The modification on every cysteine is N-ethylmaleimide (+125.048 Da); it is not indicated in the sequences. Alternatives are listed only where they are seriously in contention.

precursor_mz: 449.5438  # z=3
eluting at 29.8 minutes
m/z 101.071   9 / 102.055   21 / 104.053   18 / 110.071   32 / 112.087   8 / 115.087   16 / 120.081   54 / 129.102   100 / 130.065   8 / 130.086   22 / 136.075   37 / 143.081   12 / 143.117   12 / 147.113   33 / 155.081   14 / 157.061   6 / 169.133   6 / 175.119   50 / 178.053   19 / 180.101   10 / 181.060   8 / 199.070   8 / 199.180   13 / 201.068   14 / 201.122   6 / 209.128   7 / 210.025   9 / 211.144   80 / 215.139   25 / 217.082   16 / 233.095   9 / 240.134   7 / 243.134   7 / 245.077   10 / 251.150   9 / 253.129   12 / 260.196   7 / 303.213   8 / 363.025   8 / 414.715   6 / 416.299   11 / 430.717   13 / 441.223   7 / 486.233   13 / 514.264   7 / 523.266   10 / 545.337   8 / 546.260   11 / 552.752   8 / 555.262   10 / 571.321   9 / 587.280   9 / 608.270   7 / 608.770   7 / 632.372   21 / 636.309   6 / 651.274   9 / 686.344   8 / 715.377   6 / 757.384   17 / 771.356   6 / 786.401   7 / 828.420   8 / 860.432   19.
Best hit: LEDECSELKR (prob. 0.90)
Modifications: only the fixed ones
Theoretical neutral mass: 1345.6184 Da
Share of listed intensity explained: 23%
Cleavages seen: 7 of 9
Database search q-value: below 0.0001
Ions assigned:
y1	175.119
a2	215.139
y5	632.372
Imm-E	102.055
y6	860.432
y7-18^2+	486.233
y6^2+	430.717
y3	416.299
y2	303.213
y4	545.337
Imm-R-17	112.087
y8^2+	552.752
y9-18^2+ isotope	608.770
y9-18^2+	608.270
b2	243.134

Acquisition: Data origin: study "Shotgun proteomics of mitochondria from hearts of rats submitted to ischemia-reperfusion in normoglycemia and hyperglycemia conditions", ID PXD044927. Sample origin: Rattus norvegicus. Conditions of this sample: material: cardiac mitochondria; treatment: ex vivo ischemia-reperfusion; medium: hyperglycemic Krebs-Henseleit buffer. Protease for the digest: trypsin. The instrument used was Q Exactive HF.